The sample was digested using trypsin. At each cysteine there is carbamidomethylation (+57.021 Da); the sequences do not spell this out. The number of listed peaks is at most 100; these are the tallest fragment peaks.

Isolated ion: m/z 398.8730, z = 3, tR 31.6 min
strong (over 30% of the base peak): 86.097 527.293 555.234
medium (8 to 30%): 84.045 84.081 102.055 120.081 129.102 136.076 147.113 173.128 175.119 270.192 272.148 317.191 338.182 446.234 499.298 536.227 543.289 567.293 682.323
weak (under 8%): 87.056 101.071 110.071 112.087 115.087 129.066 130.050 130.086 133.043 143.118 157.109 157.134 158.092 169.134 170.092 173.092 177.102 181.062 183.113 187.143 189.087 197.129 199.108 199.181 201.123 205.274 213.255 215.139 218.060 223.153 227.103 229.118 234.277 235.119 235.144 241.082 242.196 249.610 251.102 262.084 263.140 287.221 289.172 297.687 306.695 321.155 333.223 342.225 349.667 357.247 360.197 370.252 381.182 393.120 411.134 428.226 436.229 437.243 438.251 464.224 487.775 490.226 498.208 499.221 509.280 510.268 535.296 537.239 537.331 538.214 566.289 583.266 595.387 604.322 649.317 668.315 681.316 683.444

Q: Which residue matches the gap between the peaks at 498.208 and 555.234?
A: The peaks are 57.026 apart, matching glycine (G) with residue mass 57.021.

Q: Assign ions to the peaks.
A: 175.119 y1 +R; 338.182 y2 +Y; 498.208 y3 +C; 249.610 y3++; 555.234 y4 +G; 668.315 y5 +I; 270.192 b2 +RL; 527.293 b4 +QE; 157.109 y1-H2O; 158.092 y1-NH3; 321.155 y2-NH3; 509.280 b4-H2O; 510.268 b4-NH3; 242.196 a2; 370.252 a3; 499.298 a4; 218.060 internal GC; 84.045 immonium E-H2O; 86.097 immonium L/I; 101.071 immonium Q; 102.055 immonium E; 112.087 immonium R-NH3; 133.043 immonium C(cam); 136.076 immonium Y

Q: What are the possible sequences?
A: RLQEIGCYR - confident

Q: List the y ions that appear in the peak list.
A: y1, y2, y3, y4 and y5.

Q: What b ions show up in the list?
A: b2 and b4.

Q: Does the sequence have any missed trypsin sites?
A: The peptide has 1, after R1.